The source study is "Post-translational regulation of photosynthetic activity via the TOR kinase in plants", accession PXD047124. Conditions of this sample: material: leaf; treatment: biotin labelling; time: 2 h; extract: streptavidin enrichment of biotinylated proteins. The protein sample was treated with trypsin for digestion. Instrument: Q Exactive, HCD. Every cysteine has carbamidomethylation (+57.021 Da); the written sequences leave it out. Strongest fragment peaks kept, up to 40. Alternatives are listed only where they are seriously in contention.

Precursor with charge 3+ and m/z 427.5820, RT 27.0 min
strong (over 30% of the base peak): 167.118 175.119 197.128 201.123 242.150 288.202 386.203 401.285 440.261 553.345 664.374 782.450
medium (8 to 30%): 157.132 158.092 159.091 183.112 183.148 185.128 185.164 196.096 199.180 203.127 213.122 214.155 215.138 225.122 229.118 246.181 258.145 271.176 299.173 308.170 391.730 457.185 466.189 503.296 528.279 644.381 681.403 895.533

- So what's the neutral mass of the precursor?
  1279.724 Da = 3 × (m/z − 1.00728).

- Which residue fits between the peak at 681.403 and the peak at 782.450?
  A gap of 101.047 fits threonine (T), residue mass 101.048.

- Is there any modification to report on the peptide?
  Modifications to report: none.

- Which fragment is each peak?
  246.181 = y2, 440.261 = y4, 553.345 = y5, 681.403 = y6, 782.450 = y7, 391.730 = y7++, 895.533 = y8, 258.145 = b3, 386.203 = b4, 664.374 = y6-NH3, 503.296 = y9-H2O++, 299.173 = int(GLQ), 308.170 = int(LGH)

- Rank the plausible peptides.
  SGLQITQLGHVK
Confidence: near certain
Competing matches: none close

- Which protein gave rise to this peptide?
  Chloroplast stem-loop binding protein of 41 kDa b, chloroplastic (LOC104229826, A0A1U7X1U7, Nicotiana sylvestris), residues 240 to 251 (not unique: other genes encoding it, 1).

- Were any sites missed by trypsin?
  None.

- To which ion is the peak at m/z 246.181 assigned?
  The ion observed at m/z 246.181 is y2. It represents the last 2 residues (VK), charge 1+.